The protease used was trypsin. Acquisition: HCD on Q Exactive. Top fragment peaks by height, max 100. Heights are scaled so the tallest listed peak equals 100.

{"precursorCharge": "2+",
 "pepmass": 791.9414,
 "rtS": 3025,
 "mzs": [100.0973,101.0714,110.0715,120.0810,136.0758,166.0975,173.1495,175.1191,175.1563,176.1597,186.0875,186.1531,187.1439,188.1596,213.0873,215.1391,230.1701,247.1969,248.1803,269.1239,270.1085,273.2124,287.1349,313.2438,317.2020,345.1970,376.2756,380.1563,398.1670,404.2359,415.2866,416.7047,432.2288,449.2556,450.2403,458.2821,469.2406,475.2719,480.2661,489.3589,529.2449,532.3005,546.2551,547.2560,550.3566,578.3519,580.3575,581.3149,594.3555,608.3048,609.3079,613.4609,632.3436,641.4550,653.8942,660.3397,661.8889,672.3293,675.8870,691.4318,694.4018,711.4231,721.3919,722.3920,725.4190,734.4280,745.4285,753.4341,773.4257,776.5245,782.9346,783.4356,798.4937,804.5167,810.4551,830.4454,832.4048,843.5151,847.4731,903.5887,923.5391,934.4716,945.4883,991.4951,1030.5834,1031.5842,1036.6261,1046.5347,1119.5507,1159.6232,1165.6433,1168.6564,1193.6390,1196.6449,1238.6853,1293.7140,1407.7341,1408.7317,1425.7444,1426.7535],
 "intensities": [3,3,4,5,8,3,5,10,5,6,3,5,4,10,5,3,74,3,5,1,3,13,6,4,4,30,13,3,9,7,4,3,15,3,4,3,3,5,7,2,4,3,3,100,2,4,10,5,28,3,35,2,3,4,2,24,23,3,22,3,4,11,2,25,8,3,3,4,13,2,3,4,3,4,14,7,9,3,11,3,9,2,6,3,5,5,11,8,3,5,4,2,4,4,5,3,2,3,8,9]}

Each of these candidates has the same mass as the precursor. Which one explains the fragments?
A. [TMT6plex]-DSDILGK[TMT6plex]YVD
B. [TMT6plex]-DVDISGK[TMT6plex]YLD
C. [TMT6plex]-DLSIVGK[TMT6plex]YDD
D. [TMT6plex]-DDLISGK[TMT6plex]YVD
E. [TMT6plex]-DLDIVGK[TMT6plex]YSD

Result: A, [TMT6plex]-DSDILGK[TMT6plex]YVD. Count of matched b and y ions: 14 for A, 3 for B, 4 for C, 10 for D and 5 for E.

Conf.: almost certain
Fragment ions:
136.08	Y immonium
230.17	intact tag
317.20	a1
345.20	b1
404.24	a2
432.23	b2
529.24	b3-H2O
547.26	b3
578.35	int. GK[TMT6plex]Y
594.36	b7++
632.34	a4
641.46	int. ILGK[TMT6plex]
660.34	b4
675.89	b8++
691.43	int. LGK[TMT6plex]Y
725.42	b9++
745.43	a5
753.43	y4
773.43	b5
782.93	p-H2O++
783.44	p-H2O++ iso1
810.46	y5
830.45	b6
923.54	y6
1036.63	y7
1238.69	y9